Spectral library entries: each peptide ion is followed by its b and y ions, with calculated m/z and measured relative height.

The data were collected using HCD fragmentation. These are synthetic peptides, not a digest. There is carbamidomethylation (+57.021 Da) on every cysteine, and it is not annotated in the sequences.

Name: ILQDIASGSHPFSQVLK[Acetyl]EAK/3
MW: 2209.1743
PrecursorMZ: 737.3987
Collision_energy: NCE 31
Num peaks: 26
147.1128 9 y1
218.1499 17 y2
227.1754 32 b2
347.1925 12 y3
355.2340 9 b3
470.2609 17 b4
517.2980 18 y4
583.3450 2 b5
594.8348 16 y10++
630.3821 15 y5
663.3643 10 y11++
729.4505 7 y6
735.3910 18 y13++
778.9070 57 y14++
814.4255 100 y15++
870.9676 46 y16++
885.4677 2 b9
928.4811 99 y17++
944.5411 13 y8
992.5104 62 y18++
1049.0524 19 y19++
1091.6095 9 y9
1188.6624 91 y10
1325.7212 7 y11
1469.7747 5 y13
1556.8068 5 y14

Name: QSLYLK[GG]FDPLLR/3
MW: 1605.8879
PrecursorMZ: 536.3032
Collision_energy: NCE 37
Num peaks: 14
175.1190 10 y1
216.0979 3 b2
249.6736 8 y4++
288.2030 6 y2
329.1819 4 b3
401.2871 7 y3
492.2453 2 b4
498.3398 100 y4
501.7902 3 y7++
558.3322 1 y8++
613.3668 13 y5
760.4352 21 y6
1002.5731 5 y7
1115.6571 1 y8

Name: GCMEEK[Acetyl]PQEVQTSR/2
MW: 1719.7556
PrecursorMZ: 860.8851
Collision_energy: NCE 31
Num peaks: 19
175.1190 2 y1
218.0594 14 b2
262.1510 2 y2
349.0999 4 b3
363.1987 5 y3
472.7434 3 y8++
478.1425 4 b4
491.2572 8 y4
557.7962 3 y9++
590.3256 7 y5
607.1851 3 b5
719.3682 5 y6
777.2906 3 b6
847.4268 3 y7
944.4796 100 y8
1114.5851 16 y9
1243.6277 12 y10
1372.6703 7 y11
1503.7108 3 y12